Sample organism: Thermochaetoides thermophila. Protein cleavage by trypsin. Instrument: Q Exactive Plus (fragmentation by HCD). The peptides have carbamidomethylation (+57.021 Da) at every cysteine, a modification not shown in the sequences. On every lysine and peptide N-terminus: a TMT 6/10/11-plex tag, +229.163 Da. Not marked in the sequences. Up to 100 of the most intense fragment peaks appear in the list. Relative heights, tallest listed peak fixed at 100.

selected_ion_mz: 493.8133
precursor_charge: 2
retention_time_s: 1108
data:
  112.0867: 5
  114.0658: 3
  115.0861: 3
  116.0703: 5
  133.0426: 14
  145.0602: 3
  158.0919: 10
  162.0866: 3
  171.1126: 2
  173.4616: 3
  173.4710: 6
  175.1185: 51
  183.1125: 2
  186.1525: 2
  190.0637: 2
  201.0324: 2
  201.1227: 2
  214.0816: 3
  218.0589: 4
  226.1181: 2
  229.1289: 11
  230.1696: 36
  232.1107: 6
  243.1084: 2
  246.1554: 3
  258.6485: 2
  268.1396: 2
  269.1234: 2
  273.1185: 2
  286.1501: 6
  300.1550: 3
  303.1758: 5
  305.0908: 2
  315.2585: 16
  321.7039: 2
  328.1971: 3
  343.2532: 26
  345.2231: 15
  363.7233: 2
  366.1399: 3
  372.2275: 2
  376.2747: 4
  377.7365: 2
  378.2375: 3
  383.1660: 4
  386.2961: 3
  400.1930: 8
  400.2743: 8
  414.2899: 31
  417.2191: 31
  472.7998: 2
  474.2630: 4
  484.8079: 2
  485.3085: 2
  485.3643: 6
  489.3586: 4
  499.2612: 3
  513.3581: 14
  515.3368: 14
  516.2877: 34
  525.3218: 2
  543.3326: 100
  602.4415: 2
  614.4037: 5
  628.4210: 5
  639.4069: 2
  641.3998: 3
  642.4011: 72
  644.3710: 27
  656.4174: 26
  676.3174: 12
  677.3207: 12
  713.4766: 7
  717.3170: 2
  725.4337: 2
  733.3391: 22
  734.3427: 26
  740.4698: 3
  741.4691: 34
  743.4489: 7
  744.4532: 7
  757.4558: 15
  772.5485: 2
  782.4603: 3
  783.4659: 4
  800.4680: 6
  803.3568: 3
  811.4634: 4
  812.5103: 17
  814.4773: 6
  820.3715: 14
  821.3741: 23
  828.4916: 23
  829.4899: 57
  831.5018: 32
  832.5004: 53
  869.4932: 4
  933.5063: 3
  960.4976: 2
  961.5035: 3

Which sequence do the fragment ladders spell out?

From precursor m/z 493.8133 and charge 2+, the neutral mass comes to 985.612 Da.

The y-ion series, read from the C-terminus, with a start of 19.018 (water plus a proton):
y1 175.1185: +156.1007 = R
y2 246.1554: +71.0369 = A
y3 345.2231: +99.0677 = V
y4 474.2630: +129.0399 = E
y6 644.3710: +170.1080 = a mass that would fit A + V, or G + L/I
How far from the last y ion to MH+? 342.25 = L/I with the terminal +229.16

Beginning at a proton (1.007), read the b ions from the N-terminus:
b1 343.2532: +342.2459 = L/I with the terminal +229.16
b2 400.2743: +57.0211 = G
b3 513.3581: +113.0838 = L/I
b4 642.4011: +129.0430 = E
b5 741.4691: +99.0680 = V
b6 812.5103: +71.0412 = A
Remainder from the last b ion to MH+ minus water: 156.10 = R

The peptide matched here is LGIEVAR; its mass is calculated as 985.612 Da. Caveat: nothing in these steps tells L from I.

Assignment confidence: near certain
Fragment matches: immonium R-NH3 = 112.0867, y1-NH3 = 158.0919, y1 = 175.1185, y2-NH3 = 229.1289, cleaved tag = 230.1696, y2 = 246.1554, GIE internal = 300.1550, a1 = 315.2585, y3-NH3 = 328.1971, b1 = 343.2532, y3 = 345.2231, b2 = 400.2743, y4 = 474.2630, prec-H2O++ = 484.8079, prec-H2O++ isotope = 485.3085, a3 = 485.3643, b3 = 513.3581, a4 = 614.4037, b4 = 642.4011, y6 = 644.3710, a5 = 713.4766, b5 = 741.4691, b6 = 812.5103
Probably mixed in: IAELSGCVNQR (3+, m/z 492.60): y2 = 303.1758, b2 = 414.2899, y3 = 417.2191, y4 = 516.2877, b3 = 543.3326, b4 = 656.4174, y5 = 676.3174, y6 = 733.3391, b5 = 743.4489, b6 = 800.4680, y7 = 820.3715, b7 = 960.4976